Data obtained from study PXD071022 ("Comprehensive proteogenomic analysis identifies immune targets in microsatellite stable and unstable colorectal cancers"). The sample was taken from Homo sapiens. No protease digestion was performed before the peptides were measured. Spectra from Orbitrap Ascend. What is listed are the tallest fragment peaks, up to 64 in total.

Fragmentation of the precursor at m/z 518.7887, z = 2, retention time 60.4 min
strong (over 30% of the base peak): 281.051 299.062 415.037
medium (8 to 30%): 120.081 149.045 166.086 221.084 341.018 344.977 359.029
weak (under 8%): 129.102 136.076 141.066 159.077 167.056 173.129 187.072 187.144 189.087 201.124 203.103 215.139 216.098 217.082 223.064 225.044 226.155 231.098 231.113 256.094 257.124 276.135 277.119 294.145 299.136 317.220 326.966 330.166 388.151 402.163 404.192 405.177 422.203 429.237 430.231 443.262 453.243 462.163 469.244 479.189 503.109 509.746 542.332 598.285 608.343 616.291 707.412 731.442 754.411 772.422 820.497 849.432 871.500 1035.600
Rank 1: SEIVKQSVF (very likely)
Mods: none
Chemical formula: C47H77N11O15
Calculated monoisotopic mass: 1035.5601 Da
Explained intensity: 14%
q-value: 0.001
Protein match: Glycogen phosphorylase, brain form (PYGB, P11216)
Protein positions: 461-469
Species: Homo sapiens
Peaks accounted for:
y(1): 166.086
y(5): 608.343
y(6): 707.412
y(7): 820.497
b(2): 217.082
b(3): 330.166
b(4): 429.237
b(7): 772.422
b(8): 871.500
b(7)-H2O: 754.411
a(2): 189.087
F immonium: 120.081